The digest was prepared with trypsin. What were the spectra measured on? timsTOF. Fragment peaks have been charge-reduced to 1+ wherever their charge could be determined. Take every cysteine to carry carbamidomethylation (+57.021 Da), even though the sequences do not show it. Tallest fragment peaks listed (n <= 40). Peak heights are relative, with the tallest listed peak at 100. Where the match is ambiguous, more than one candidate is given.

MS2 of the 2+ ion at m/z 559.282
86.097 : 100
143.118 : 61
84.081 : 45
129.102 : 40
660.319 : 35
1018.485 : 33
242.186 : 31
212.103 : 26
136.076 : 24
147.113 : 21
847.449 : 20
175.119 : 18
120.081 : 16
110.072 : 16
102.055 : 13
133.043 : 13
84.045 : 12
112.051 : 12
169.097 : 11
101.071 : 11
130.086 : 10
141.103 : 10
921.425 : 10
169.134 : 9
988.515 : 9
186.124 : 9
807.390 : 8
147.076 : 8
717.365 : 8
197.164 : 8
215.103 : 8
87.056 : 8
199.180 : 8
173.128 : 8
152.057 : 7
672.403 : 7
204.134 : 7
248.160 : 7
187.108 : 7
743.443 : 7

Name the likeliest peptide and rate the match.
1. VPNFPADETK (high)

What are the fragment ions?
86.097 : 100 ?
143.118 : 61 ?
84.081 : 45 imm(K-17)
129.102 : 40 y1-18
660.319 : 35 y6
1018.485 : 33 y9
242.186 : 31 ?
212.103 : 26 ?
136.076 : 24 ?
147.113 : 21 y1
847.449 : 20 ?
175.119 : 18 ?
120.081 : 16 imm(F)
110.072 : 16 ?
102.055 : 13 imm(E)
133.043 : 13 ?
84.045 : 12 imm(E-18)
112.051 : 12 ?
169.097 : 11 ?
101.071 : 11 ?
130.086 : 10 y1-17
141.103 : 10 ?
921.425 : 10 y8
169.134 : 9 a2
988.515 : 9 ?
186.124 : 9 ?
807.390 : 8 y7
147.076 : 8 ?
717.365 : 8 ?
197.164 : 8 ?
215.103 : 8 ?
87.056 : 8 imm(N)
199.180 : 8 ?
173.128 : 8 ?
152.057 : 7 ?
672.403 : 7 ?
204.134 : 7 ?
248.160 : 7 y2
187.108 : 7 ?
743.443 : 7 ?

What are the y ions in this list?
y1, y2, y6, y7, y8 and y9.

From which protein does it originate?
Glutamine--tRNA ligase (Qars1, Q8BML9), residues 592 to 601.